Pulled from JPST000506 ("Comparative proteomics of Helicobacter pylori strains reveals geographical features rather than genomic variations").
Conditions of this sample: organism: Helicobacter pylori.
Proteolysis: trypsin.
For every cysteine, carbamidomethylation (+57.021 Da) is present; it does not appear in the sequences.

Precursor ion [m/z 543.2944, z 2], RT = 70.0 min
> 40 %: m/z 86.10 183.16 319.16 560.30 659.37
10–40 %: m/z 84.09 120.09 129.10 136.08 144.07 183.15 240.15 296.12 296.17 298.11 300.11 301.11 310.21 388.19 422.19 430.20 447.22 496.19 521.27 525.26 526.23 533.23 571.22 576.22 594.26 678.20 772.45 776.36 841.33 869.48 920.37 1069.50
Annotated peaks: 86.10 = L/I immonium; 129.10 = y1-H2O; 296.12 = b3-H2O; 310.21 = PIV internal; 319.16 = y3; 430.20 = y4-NH3; 447.22 = y4; 560.30 = y5; 659.37 = y6; 772.45 = y7
Leading candidate: DTPIVLQGDK
Estimated probability: 99%
Close rivals: -
Mods: none
Chemical formula: C47H80N12O17
Calculated monoisotopic mass: 1084.5764 Da
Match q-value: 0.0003
From protein: Putative biopolymer transport protein ExbD-like 2 (HP_1446, P64101)
Protein positions: 90-99
Measured neutral mass: 1084.574 Da